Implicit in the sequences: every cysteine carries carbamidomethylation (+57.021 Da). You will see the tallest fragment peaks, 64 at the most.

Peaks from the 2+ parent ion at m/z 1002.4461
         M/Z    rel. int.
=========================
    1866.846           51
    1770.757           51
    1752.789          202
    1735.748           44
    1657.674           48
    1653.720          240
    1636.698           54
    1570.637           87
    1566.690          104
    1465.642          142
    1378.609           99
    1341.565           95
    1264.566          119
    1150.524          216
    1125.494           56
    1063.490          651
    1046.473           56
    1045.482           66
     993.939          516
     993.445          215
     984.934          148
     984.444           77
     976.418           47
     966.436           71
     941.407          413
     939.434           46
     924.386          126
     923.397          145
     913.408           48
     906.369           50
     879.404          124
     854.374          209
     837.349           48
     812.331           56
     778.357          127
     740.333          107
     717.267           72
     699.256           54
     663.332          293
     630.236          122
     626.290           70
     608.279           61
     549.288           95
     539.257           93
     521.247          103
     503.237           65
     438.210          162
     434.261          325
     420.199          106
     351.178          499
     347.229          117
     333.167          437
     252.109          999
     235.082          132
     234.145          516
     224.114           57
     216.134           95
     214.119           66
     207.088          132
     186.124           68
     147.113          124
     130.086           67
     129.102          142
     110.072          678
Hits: {"HNVSTSNNSPSTDNDSISK": "99%"}
Modified residues: none | Elemental formula: C78H126N26O36 | Monoisotopic mass: 2002.8828 Da | Mass error: -2.6 ppm | Backbone bonds with an ion: 18 of 18 | Order not shown by the fragments: none
Labelled peaks: 110.072 = H immonium | 129.102 = y1-H2O | 130.086 = y1-NH3 | 147.113 = y1 | 186.124 = int. NV-CO | 214.119 = int. NV | 216.134 = y2-H2O | 224.114 = a2 | 234.145 = y2 | 235.082 = b2-NH3 | 252.109 = b2 | 333.167 = b3-H2O | 347.229 = y3 | 351.178 = b3 | 420.199 = b4-H2O | 434.261 = y4 | 438.210 = b4 | 521.247 = b5-H2O | 539.257 = b5 | 549.288 = y5 | 608.279 = b6-H2O | 626.290 = b6 | 630.236 = int. PSTDND | 663.332 = y6 | 740.333 = b7 | 778.357 = y7 | 837.349 = b8-NH3 | 854.374 = b8 | 879.404 = y8 | 913.408 = a9 | 923.397 = b9-H2O | 924.386 = b9-NH3 | 941.407 = b9 | 966.436 = y9 | 993.445 = parent-H2O²⁺ | 993.939 = parent-NH3²⁺ | 1045.482 = y10-H2O | 1046.473 = y10-NH3 | 1063.490 = y10 | 1125.494 = b11 | 1150.524 = y11 | 1264.566 = y12 | 1341.565 = b13 | 1378.609 = y13 | 1465.642 = y14 | 1566.690 = y15 | 1570.637 = b15 | 1636.698 = y16-NH3 | 1653.720 = y16 | 1657.674 = b16 | 1735.748 = y17-NH3 | 1752.789 = y17 | 1770.757 = b17 | 1866.846 = y18

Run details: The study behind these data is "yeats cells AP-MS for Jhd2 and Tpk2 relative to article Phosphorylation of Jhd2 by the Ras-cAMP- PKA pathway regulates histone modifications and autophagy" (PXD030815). Origin (species): Saccharomyces cerevisiae. Experimental condition: material: affinity-purified protein complexes from cell lysate; medium: YPD rich medium; time: grown to OD600 1.0; extract: anti-FLAG or IgG bead affinity purification, on-bead trypsin digest. Proteins were cut into peptides with trypsin. Acquisition details: instrument Q Exactive HF, fragmentation HCD.